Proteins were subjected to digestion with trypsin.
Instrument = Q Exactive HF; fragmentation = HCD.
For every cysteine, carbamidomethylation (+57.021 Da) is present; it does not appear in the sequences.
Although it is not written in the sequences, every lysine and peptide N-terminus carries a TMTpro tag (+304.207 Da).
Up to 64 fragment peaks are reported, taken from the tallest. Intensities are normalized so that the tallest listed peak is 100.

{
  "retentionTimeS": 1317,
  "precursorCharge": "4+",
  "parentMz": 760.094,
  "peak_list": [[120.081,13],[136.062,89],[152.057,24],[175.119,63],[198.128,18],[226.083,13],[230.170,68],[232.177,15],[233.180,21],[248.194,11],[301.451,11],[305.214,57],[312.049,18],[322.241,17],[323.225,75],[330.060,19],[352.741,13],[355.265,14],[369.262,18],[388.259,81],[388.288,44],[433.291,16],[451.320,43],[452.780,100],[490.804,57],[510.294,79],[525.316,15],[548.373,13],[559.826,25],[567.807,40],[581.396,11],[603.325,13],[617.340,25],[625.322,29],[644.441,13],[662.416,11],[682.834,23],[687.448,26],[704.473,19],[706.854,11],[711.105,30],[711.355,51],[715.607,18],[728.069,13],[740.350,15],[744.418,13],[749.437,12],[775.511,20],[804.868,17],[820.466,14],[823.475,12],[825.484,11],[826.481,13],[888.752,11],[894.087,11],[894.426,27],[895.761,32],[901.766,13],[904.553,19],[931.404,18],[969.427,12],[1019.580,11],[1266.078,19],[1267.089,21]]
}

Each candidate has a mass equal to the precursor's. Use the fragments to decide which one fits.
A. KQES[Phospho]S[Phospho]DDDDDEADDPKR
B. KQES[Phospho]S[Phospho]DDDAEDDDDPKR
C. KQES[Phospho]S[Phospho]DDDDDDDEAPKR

C

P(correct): 99%
Labelled peaks:
175.12,y1
305.21,intact tag
352.74,y3++
369.26,b1++
388.26,y4++
433.29,b2++
452.78,y5++
510.29,y6++
567.81,y7++
625.32,y8++
682.83,y9++
687.45,y3-NH3
704.47,y3
740.35,y10++
775.51,y4
904.55,y5
1019.58,y6